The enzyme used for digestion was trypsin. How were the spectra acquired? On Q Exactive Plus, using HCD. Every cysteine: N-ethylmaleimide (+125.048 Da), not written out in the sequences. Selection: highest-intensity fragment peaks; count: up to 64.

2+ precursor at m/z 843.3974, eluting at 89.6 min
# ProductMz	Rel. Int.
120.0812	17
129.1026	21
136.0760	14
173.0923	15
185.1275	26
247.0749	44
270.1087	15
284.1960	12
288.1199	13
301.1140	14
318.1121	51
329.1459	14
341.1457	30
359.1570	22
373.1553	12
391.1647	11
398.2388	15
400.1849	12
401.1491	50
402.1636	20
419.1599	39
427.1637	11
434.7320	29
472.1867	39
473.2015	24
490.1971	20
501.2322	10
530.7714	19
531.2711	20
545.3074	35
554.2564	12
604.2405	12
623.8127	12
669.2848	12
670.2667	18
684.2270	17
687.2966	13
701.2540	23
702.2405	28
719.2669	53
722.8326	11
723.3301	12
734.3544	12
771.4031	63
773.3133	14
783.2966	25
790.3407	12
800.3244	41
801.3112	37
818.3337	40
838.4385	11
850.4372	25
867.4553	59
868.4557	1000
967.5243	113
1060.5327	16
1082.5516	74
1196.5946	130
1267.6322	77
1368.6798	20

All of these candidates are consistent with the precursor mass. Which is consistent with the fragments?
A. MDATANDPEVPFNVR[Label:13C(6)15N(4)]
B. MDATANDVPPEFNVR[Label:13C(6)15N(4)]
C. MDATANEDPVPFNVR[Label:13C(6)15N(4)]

Option B. b and y ions that find a matching peak: 15 for A, 19 for B and 13 for C.

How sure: almost certain, 99%
Fragment annotation:
868.4557 y_7
1196.5946 y_10
967.5243 y_8
1267.6322 y_11
1082.5516 y_9
771.4031 y_6
719.2669 b_7
318.1121 b_3
401.1491 b_4-H2O
247.0749 b_2
800.3244 b_8-H2O
818.3337 b_8
472.1867 b_5-H2O
419.1599 b_4
801.3112 b_8-NH3
545.3074 y_4
434.7320 y_7++
702.2405 b_7-NH3
185.1275 y_1
850.4372 y_7-H2O
701.2540 b_7-H2O
359.1570 internal DATA
1368.6798 y_12
402.1636 internal TAND
490.1971 b_5
120.0812 imm F
270.1087 internal DAT-H2O
173.0923 internal AT
398.2388 y_3
301.1140 internal AND
329.1459 internal NDV
288.1199 internal DAT
284.1960 y_2
790.3407 a_8
604.2405 b_6
400.1849 internal ANDV
391.1647 a_4